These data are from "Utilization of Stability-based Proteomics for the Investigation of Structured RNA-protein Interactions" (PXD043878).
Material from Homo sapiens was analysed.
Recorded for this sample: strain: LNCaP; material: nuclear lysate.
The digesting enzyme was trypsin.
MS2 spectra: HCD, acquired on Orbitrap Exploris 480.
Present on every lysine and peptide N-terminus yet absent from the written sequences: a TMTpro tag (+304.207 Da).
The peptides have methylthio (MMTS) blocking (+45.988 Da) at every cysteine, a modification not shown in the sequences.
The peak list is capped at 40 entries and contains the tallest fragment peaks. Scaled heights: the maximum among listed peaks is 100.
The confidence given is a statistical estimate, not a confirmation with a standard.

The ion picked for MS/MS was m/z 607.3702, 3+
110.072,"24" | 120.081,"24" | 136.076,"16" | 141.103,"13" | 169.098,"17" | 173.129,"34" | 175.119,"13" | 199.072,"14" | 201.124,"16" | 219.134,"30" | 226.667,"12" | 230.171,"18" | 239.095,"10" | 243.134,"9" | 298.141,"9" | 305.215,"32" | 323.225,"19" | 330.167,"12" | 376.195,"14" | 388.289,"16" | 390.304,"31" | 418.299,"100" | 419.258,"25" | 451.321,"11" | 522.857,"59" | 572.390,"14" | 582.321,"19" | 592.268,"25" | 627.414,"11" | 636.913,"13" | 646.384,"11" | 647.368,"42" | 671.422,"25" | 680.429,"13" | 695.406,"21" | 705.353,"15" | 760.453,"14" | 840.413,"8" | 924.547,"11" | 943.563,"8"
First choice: LPPKVESLESL, 99%
Mods: only the fixed ones | Calculated mass: 1819.0952 Da | Error: -3.5 ppm | Share of listed intensity explained: 43% | Cleavages seen: 6 of 10 | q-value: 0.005 | Source protein: Nuclear mitotic apparatus protein 1 (NUMA1, Q14980) | Protein's organism: Homo sapiens | Measured neutral mass: 1819.089 Da | Order not fixed by the main ion series: P2-K4, L8-E9, S10-L11
Fragment assignments: 201.124 (y2-18), 219.134 (y2), 305.215 (intact tag), 330.167 (y3-18), 390.304 (a1), 418.299 (b1), 522.857 (b4(2+)), 572.390 (b5(2+)), 627.414 (PPK internal), 636.913 (b6(2+)), 671.422 (b7-18(2+)), 680.429 (b7(2+))